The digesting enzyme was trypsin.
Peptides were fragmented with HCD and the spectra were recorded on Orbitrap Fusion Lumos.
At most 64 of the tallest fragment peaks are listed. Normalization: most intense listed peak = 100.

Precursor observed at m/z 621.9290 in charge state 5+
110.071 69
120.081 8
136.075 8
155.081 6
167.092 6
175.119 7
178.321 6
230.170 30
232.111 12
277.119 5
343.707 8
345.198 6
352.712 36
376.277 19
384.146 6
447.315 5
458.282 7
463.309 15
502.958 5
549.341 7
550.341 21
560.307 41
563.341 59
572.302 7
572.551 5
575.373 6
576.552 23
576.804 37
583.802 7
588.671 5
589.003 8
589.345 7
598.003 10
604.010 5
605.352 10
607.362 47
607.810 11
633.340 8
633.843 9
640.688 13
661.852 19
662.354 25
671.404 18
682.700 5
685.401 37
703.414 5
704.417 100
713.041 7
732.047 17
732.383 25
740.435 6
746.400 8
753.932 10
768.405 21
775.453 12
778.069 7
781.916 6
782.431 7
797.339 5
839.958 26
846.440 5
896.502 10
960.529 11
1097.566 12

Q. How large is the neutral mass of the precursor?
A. 3104.609 Da. Working: subtract the proton mass 1.00728 from the m/z, then multiply by 5.

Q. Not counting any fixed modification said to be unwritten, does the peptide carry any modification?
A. Yes. Modification(s): a TMT 6/10/11-plex tag on the N-terminus, a TMT 6/10/11-plex tag on K5, carbamidomethylation on C13 and a TMT 6/10/11-plex tag on K22.

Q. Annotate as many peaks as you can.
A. 704.417 (y5); 110.071 (imm. H); 563.341 (b5(2+)); 607.362 (y4); 560.307 (b10(3+)); 685.401 (b7(2+)); 352.712 (y5(2+)); 230.170 (intact tag); 839.958 (b10(2+)); 732.383 (b15(3+)+i); 550.341 (y3); 376.277 (y1); 732.047 (b15(3+)); 463.309 (y2); 640.688 (b12(3+)); 775.453 (y6); 1097.566 (b15(2+)); 960.529 (b12(2+)); 605.352 (b3); 896.502 (b11(2+)); 753.932 (b8(2+)); 598.003 (b11(3+)); 136.075 (imm. Y); 120.081 (imm. F); 343.707 (y5-H2O(2+)); 713.041 (b14(3+)); 458.282 (b2); 155.081 (PG internal); 345.198 (b1); 502.958 (b8(3+))

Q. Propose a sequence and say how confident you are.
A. [+229.1629]-DIFYK[+229.1629]PFHGDIQC[+57.0215]GGHAPGSSK[+229.1629] (confidence 99%)

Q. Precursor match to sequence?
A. The expected m/z is 621.9295, making the error -0.8 ppm.

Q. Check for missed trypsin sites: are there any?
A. It has none.

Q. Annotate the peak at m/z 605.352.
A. The ion at m/z 605.352 is b3, corresponding to the first 3 residues (DIF), charge 1+.